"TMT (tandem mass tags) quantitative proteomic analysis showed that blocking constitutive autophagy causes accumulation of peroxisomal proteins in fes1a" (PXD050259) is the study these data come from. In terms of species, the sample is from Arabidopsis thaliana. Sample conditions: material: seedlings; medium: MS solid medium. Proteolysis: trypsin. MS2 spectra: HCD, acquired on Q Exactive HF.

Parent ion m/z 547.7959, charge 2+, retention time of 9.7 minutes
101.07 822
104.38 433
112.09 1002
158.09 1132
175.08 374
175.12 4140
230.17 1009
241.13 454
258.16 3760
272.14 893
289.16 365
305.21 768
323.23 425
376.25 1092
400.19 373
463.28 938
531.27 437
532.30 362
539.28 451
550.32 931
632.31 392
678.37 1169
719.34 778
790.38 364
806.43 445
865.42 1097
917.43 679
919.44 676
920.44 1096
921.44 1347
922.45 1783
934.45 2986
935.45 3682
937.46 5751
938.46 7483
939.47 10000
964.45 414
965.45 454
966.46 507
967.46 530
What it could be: {"[+304.2071]-ASSQQNR": "very strong"}
Modified residues: a TMTpro tag on the N-terminus; Monoisotopic mass: 1093.5801 Da; Error: -2.6 ppm; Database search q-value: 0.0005; From protein: Protein TIC 22-like, chloroplastic (TIC22L, F4J469); Species: Arabidopsis thaliana; Neutral mass: 1093.577 Da; Order not shown by the fragments: none
Assigned peaks:
101.07 822 imm(Q)
104.38 433 none
112.09 1002 imm(R-NH3)
158.09 1132 y1-NH3
175.08 374 none
175.12 4140 y1
230.17 1009 none
241.13 454 none
258.16 3760 none
272.14 893 y2-NH3
289.16 365 y2
305.21 768 cleaved tag
323.23 425 none
376.25 1092 b1
400.19 373 y3-NH3
463.28 938 b2
531.27 437 none
532.30 362 b3-H2O
539.28 451 precursor-NH3²⁺
550.32 931 b3
632.31 392 y5
678.37 1169 b4
719.34 778 y6
790.38 364 none
806.43 445 b5
865.42 1097 none
917.43 679 none
919.44 676 none
920.44 1096 none
921.44 1347 none
922.45 1783 none
934.45 2986 none
935.45 3682 none
937.46 5751 none
938.46 7483 none
939.47 10000 none
964.45 414 none
965.45 454 none
966.46 507 none
967.46 530 none